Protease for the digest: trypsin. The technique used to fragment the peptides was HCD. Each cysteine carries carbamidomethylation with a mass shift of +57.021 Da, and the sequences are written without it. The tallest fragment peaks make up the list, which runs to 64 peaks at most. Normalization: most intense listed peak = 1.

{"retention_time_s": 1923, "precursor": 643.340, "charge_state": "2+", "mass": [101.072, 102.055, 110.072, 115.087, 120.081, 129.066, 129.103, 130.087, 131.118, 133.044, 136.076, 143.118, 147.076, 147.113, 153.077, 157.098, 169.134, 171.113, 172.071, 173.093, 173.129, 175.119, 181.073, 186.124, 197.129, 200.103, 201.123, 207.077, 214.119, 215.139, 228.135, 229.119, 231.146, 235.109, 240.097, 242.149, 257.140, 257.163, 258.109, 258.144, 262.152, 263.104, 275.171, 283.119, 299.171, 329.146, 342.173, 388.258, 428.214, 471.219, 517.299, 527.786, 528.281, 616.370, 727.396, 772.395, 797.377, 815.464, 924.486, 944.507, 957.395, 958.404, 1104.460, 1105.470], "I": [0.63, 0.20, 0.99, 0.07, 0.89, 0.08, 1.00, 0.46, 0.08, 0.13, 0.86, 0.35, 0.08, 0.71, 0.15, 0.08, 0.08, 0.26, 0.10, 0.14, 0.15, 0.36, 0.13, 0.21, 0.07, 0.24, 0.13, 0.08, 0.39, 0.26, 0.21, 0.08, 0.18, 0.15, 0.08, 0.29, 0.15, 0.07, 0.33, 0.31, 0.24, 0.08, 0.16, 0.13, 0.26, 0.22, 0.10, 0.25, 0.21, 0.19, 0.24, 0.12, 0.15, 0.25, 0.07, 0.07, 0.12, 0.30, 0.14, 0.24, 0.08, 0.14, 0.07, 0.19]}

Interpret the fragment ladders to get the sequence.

The 2+ precursor at m/z 643.340 corresponds to a neutral mass of 1284.665 Da.

Stepping through the y ions from the C-terminus, beginning from water plus a proton (19.018):
y1 147.113: +128.095 = K
y2 275.171: +128.058 = Q
y3 388.258: +113.087 = L/I
y4 517.299: +129.041 = E
y5 616.370: +99.071 = V
y7 815.464: +199.094 = a gap that fits A + Q (order open)
y8 944.507: +129.043 = E
From the final y ion to the whole peptide (MH+): 341.17 = residues not identified by this step

The b ladder begins at 1.007 (a proton) and is read from the N-terminus:
b2 214.119: +213.112 = a gap that fits G + R, or N + V (order open)
b3 342.173: +128.054 = Q
b4 471.219: +129.046 = E

Together the steps give <213.112>QE<199.094>VELQK, with each open stretch written as its mass. Any L could be I.

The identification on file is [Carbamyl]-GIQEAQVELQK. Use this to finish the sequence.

The gap of 213.112 is [Carbamyl]-GI, calculated 213.111.
The gap of 199.094 is AQ, calculated 199.096.
Total: 1284.667 Da calculated, 1284.665 Da from the precursor.

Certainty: 0.99
Fragment annotation: Imm-Q at 101.072 | Imm-E at 102.055 | y1-H2O at 129.103 | y1-NH3 at 130.087 | y1 at 147.113 | a2 at 186.124 | b2 at 214.119 | y2-H2O at 257.163 | y2-NH3 at 258.144 | y2 at 275.171 | internal AQV at 299.171 | internal QEA at 329.146 | b3 at 342.173 | y3 at 388.258 | internal EAQV at 428.214 | b4 at 471.219 | y4 at 517.299 | y9-H2O^2 at 527.786 | y5 at 616.370 | y6-NH3 at 727.396 | y7 at 815.464 | y8 at 944.507